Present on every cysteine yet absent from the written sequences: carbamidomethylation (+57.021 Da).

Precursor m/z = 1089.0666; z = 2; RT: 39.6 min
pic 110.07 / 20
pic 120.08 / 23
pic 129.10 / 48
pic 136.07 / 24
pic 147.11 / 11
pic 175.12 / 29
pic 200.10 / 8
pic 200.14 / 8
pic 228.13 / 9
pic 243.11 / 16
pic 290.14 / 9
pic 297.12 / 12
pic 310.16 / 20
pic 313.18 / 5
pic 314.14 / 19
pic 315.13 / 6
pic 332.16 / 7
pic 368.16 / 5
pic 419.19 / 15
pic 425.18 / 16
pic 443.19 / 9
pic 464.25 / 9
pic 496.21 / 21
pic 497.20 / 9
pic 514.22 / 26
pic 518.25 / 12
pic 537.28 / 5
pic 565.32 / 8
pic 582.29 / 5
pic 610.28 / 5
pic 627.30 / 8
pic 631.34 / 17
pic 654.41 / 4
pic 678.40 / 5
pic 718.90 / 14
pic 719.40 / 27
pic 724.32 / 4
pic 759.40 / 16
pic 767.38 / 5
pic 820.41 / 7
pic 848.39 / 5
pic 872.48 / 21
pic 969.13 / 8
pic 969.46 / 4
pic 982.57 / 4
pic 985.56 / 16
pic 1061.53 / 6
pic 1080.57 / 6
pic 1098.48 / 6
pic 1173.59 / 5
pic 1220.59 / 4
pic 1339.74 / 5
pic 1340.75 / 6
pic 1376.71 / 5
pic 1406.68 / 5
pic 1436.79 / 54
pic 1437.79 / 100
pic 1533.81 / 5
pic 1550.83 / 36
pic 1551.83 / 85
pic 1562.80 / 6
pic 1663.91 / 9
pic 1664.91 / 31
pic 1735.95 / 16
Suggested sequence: EANQAINPK[+226.0776]LLQLVEDR (90%)
Modifications: biotinylation on K9 | Calculated monoisotopic mass: 2176.1310 Da | Mass error: -5.7 ppm | Backbone bonds with an ion: 14 of 16 | Protein: Probable ATP-dependent RNA helicase DDX5 (DDX5, P17844) | Location: 462-478 | Organism: Homo sapiens | Order not shown by the fragments: E1-N3
Fragment assignments:
- y(10), 1436.79
- y(11), 1550.83
- y(1), 175.12
- b(5), 514.22
- b(5)-H2O, 496.21
- y(7), 872.48
- int ANQ, 314.14
- y(5), 631.34
- y(6), 759.40
- b(4)-H2O, 425.18
- y(8), 985.56
- y(3), 419.19
- y(10)++, 718.90
- y(4), 518.25
- b(3)-H2O, 297.12
- y(12), 1663.91
- y(2), 290.14
- b(5)-NH3, 497.20
- b(4), 443.19
- int PK[+226.0776]L, 565.32
- b(6), 627.30
- y(9) isotope, 1340.75
- b(3), 315.13
- y(11)-NH3, 1533.81
- int QAI, 313.18
- int PK[+226.0776]LL, 678.40
- y(9), 1339.74
- b(6)-NH3, 610.28
- b(7)-NH3, 724.32

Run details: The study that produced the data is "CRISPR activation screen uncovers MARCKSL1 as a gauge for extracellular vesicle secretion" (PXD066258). The sample was taken from Homo sapiens. For digestion, trypsin was used. Note that fragmentation was by HCD.